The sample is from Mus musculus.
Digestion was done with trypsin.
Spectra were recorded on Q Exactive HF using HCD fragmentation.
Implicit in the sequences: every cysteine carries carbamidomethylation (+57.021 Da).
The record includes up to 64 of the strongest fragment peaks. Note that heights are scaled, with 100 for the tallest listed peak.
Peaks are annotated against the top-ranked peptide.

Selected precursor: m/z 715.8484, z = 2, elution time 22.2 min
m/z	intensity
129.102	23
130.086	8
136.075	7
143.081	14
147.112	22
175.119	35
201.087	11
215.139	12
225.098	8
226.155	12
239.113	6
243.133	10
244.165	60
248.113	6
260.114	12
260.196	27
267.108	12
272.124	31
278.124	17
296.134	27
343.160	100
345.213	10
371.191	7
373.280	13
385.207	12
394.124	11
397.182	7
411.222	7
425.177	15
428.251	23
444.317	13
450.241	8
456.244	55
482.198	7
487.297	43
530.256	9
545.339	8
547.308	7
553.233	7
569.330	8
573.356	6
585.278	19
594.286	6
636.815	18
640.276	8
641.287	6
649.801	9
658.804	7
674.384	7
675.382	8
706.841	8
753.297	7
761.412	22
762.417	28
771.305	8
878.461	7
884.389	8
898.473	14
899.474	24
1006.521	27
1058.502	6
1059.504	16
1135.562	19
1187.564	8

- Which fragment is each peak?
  {"147.112": "y1", "244.165": "y2", "345.213": "y3", "547.308": "y5", "878.461": "y8", "1006.521": "y10", "1135.562": "y11", "636.815": "y12²⁺", "296.134": "b3", "425.177": "b4", "482.198": "b5", "553.233": "b6", "771.305": "b8", "884.389": "b9", "129.102": "y1-H2O", "130.086": "y1-NH3", "226.155": "y2-H2O", "428.251": "y4-H2O", "278.124": "b3-H2O", "753.297": "b8-H2O", "397.182": "a4", "706.841": "precursor-H2O²⁺"}

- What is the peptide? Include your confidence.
  ASHEGASMITTTPK
Estimated confidence: 99%

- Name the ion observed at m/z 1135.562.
  m/z 1135.562 corresponds to y11, i.e. the last 11 residues (EGASMITTTPK), charge 1+.

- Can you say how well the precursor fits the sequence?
  Taking 715.8508 as the calculated m/z, the error equals -3.4 ppm.